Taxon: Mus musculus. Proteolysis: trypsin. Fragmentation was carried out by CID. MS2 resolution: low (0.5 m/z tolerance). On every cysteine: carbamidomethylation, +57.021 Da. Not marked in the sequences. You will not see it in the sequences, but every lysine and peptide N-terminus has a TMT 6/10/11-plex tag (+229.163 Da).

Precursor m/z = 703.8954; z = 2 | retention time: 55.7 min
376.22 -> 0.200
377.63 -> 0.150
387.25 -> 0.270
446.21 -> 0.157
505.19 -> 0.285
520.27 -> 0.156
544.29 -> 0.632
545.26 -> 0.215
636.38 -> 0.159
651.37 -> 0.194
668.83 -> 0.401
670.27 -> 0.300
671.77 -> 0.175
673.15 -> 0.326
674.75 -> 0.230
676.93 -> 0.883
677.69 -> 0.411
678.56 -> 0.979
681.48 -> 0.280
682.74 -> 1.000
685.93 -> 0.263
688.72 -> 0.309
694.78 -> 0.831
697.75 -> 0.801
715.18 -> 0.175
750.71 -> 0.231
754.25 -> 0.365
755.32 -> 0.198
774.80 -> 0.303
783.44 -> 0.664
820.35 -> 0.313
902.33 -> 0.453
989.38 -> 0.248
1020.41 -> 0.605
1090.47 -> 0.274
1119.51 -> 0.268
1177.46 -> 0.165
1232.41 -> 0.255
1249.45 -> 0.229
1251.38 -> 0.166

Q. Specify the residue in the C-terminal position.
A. Arginine (R).

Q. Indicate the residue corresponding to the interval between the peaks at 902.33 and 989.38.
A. The residue mass of serine (S) is 87.03, which matches the gap of 87.05.

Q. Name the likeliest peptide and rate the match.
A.
1. STSPAFAEVLR [99%]

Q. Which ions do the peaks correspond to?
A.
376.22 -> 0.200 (?)
377.63 -> 0.150 (?)
387.25 -> 0.270 (y3)
446.21 -> 0.157 (?)
505.19 -> 0.285 (b3)
520.27 -> 0.156 (?)
544.29 -> 0.632 (?)
545.26 -> 0.215 (?)
636.38 -> 0.159 (?)
651.37 -> 0.194 (?)
668.83 -> 0.401 (?)
670.27 -> 0.300 (?)
671.77 -> 0.175 (?)
673.15 -> 0.326 (b5)
674.75 -> 0.230 (?)
676.93 -> 0.883 (?)
677.69 -> 0.411 (?)
678.56 -> 0.979 (?)
681.48 -> 0.280 (?)
682.74 -> 1.000 (?)
685.93 -> 0.263 (?)
688.72 -> 0.309 (?)
694.78 -> 0.831 (precursor-H2O 2+)
697.75 -> 0.801 (?)
715.18 -> 0.175 (?)
750.71 -> 0.231 (?)
754.25 -> 0.365 (?)
755.32 -> 0.198 (?)
774.80 -> 0.303 (?)
783.44 -> 0.664 (?)
820.35 -> 0.313 (b6)
902.33 -> 0.453 (y8)
989.38 -> 0.248 (y9)
1020.41 -> 0.605 (b8)
1090.47 -> 0.274 (y10)
1119.51 -> 0.268 (b9)
1177.46 -> 0.165 (?)
1232.41 -> 0.255 (?)
1249.45 -> 0.229 (?)
1251.38 -> 0.166 (?)

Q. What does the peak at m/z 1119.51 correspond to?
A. The peak at m/z 1119.51 is b9: the first 9 residues (STSPAFAEV), charge 1+.